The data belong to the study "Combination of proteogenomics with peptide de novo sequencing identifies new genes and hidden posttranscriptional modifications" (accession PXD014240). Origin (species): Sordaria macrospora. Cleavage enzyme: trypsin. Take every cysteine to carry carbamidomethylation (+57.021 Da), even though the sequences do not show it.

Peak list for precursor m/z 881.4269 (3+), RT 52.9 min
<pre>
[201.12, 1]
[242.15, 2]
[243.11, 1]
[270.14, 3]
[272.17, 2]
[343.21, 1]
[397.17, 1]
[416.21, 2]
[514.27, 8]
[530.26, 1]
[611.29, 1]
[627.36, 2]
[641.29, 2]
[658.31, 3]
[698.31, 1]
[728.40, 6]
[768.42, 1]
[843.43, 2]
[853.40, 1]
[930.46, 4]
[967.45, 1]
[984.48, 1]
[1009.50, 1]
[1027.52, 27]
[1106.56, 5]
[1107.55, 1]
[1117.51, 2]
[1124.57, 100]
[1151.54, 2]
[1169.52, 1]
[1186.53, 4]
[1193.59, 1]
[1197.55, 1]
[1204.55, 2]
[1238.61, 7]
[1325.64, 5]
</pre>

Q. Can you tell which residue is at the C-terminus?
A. Arginine, written R.

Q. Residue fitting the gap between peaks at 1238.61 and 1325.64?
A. Peak-to-peak difference 87.03; matches serine (S), residue mass 87.03.

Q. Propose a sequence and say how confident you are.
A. SSLQNQGSSLDSLSNPPSDTLGNAPR (0.99)

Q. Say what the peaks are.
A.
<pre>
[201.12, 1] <internal SL>
[242.15, 2] <internal LQ>
[243.11, 1] <internal QN>
[270.14, 3] <b3-18>
[272.17, 2] <y2>
[343.21, 1] <y3>
[397.17, 1] <internal PPSD>
[416.21, 2] <b4>
[514.27, 8] <y5>
[530.26, 1] <b5>
[611.29, 1] <y12-17^2>
[627.36, 2] <y6>
[641.29, 2] <b6-17>
[658.31, 3] <b6>
[698.31, 1] <b7-17>
[728.40, 6] <y7>
[768.42, 1] <none>
[843.43, 2] <y8>
[853.40, 1] <none>
[930.46, 4] <y9>
[967.45, 1] <none>
[984.48, 1] <b10-18>
[1009.50, 1] <y10-18>
[1027.52, 27] <y10>
[1106.56, 5] <y11-18>
[1107.55, 1] <y11-17>
[1117.51, 2] <b11>
[1124.57, 100] <y11>
[1151.54, 2] <none>
[1169.52, 1] <none>
[1186.53, 4] <b12-18>
[1193.59, 1] <none>
[1197.55, 1] <none>
[1204.55, 2] <b12>
[1238.61, 7] <y12>
[1325.64, 5] <y13>
</pre>

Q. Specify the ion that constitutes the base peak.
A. Peak m/z 1124.57 -> y11: the last 11 residues (PPSDTLGNAPR), charge 1+.